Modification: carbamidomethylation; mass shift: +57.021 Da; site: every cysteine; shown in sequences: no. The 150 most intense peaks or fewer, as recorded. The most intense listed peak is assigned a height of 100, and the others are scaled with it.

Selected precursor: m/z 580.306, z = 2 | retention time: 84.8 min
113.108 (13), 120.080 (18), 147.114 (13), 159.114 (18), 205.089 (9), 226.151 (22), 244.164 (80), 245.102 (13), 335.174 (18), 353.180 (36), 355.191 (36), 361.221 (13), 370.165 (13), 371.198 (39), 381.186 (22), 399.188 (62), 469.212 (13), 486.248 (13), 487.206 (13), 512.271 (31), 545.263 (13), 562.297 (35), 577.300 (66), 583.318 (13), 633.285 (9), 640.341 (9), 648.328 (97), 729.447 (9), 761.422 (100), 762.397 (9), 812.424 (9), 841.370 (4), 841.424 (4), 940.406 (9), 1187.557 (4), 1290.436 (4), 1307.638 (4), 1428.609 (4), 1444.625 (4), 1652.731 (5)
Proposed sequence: [-17.0265]-QTSVLAGFEPK
Estimated confidence: 0.99
Other possibilities: none in contention
Mods: cyclisation to pyroglutamate on the N-terminus
Chemical formula: C53H82N12O17
Calculated mass: 1158.5921 Da
Explained intensity: 58%
Cleavages seen: 6 of 10
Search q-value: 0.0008
Neutral mass: 1158.597 Da
Order taken from the database: Q1-V4, F8-E9
Ion assignments: 761.422 is y7; 648.328 is y6; 244.164 is y2; 577.300 is y5; 399.188 is b4; 355.191 is y3-H2O; 512.271 is b5; 120.080 is imm. F; 147.114 is y1; 583.318 is b6; 640.341 is b7

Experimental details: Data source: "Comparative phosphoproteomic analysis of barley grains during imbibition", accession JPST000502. Conditions of this sample: organism: Hordeum vulgare; strain: Golden Promise; material: embryo; extract: phosphopeptide enrichment (HAMMOC, titania). Digestion enzyme: trypsin. Acquisition was done on TripleTOF 5600.